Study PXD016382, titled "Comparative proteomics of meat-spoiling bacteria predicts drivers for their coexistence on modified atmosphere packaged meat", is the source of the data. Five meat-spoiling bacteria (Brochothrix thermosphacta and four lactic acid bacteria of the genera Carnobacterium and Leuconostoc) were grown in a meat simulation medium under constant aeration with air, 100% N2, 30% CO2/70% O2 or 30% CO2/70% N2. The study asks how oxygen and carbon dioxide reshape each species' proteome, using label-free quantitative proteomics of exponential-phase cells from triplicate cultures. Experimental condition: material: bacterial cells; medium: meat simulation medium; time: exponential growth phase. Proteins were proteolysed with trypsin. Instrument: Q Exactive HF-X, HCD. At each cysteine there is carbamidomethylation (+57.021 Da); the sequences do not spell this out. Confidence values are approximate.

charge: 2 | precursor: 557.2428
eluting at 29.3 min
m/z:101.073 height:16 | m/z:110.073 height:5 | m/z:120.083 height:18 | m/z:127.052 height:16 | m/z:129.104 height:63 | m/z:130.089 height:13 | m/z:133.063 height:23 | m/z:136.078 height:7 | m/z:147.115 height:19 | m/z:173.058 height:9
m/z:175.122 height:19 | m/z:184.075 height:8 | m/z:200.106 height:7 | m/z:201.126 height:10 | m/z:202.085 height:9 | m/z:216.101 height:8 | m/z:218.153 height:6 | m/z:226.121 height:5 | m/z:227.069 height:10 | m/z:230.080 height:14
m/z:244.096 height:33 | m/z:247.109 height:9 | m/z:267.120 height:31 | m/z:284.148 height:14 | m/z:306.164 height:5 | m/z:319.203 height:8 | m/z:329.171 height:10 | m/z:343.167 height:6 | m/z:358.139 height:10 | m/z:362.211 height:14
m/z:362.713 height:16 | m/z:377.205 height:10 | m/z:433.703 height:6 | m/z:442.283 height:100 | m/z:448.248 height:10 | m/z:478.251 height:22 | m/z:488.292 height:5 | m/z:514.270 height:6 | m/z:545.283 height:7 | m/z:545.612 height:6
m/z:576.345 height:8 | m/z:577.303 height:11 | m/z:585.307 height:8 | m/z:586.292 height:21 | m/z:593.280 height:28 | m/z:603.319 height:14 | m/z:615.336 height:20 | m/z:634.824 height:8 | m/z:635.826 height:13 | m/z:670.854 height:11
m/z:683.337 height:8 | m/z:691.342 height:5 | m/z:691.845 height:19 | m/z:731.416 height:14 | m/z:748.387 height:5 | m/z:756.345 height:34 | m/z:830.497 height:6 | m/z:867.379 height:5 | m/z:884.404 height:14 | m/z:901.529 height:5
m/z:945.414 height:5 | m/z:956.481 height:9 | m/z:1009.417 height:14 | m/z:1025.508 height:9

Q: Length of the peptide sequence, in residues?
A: It has 9 residues.

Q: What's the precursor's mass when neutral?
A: In daltons, 1112.471, from (m/z − 1.00728) × 2.

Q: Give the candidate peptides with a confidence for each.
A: NDQYDTAMR, secure, 99%

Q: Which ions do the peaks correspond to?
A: y6 = 756.345 | y5 = 593.280 | y4 = 478.251 | y1 = 175.122 | Imm-Q = 101.073 | b2 = 230.080 | y7 = 884.404 | y3 = 377.205 | b3 = 358.139 | a2 = 202.085 | Imm-Y = 136.078 | y7-H2O++ = 433.703 | y2 = 306.164 | y7-NH3 = 867.379

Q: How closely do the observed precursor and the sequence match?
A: The deviation from the calculated m/z of 557.2351 is +13.8 ppm.